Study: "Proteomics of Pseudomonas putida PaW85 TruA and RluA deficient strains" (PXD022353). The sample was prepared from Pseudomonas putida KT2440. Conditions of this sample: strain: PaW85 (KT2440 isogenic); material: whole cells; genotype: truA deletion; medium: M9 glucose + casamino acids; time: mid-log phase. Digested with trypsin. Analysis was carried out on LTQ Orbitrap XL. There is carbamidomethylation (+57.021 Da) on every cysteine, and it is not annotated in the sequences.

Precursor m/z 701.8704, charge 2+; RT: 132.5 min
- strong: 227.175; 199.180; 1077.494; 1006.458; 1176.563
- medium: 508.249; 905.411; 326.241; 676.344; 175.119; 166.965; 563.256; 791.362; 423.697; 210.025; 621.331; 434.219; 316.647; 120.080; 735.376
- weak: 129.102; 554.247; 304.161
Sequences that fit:
1. LLVATNDLEMQR, confident
Modifications: none
Precursor mass error: -1.7 ppm
Explained intensity: 82%
Bond coverage: 9 of 11
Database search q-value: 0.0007
Protein: L-2-hydroxyglutarate oxidase (lhgO, Q88IT9)
Organism: Pseudomonas putida
Measured neutral mass: 1401.726 Da
Stretches of unproven order: M10-Q11
Matched peaks:
* 175.119 = y1+
* 434.219 = y3+
* 563.256 = y4+
* 676.344 = y5+
* 791.362 = y6+
* 905.411 = y7+
* 1006.458 = y8+
* 1077.494 = y9+
* 1176.563 = y10+
* 227.175 = b2+
* 326.241 = b3+
* 199.180 = a2+